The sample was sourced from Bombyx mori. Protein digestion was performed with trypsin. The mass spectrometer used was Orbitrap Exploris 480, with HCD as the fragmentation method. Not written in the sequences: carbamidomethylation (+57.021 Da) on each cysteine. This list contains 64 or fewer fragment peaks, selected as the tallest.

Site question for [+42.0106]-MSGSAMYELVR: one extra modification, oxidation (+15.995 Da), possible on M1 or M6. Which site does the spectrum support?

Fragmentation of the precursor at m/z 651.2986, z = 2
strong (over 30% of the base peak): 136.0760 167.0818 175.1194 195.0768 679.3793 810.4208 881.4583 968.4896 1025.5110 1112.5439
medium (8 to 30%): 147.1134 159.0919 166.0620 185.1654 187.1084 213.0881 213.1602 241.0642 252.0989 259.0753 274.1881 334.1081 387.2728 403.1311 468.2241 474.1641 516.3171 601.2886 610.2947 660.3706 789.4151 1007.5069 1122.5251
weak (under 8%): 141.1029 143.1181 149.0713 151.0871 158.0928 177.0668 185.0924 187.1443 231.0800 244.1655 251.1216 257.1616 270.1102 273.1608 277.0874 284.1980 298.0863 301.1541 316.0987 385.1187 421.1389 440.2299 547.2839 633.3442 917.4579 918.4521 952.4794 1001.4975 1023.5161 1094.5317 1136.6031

What is seen for y6 at 810.4208, y7 at 881.4583 and y9 at 1025.5110 fits M1 and does not fit M6. Answer: M1 ([+42.0106]-M[+15.9949]SGSAMYELVR).

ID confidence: 90%
Peak assignments: 175.1194 is y1, 274.1881 is y2, 387.2728 is y3, 516.3171 is y4, 679.3793 is y5, 810.4208 is y6, 881.4583 is y7, 968.4896 is y8, 1025.5110 is y9, 1112.5439 is y10, 277.0874 is b2, 334.1081 is b3, 421.1389 is b4, 158.0928 is y1-NH3, 257.1616 is y2-NH3, 1007.5069 is y9-H2O, 1094.5317 is y10-H2O, 213.0881 is b2-CH4SO, 259.0753 is b2-H2O, 270.1102 is b3-CH4SO, 316.0987 is b3-H2O, 403.1311 is b4-H2O, 474.1641 is b5-H2O, 185.1654 is internal LV-CO, 213.1602 is internal LV, 136.0760 is immonium Y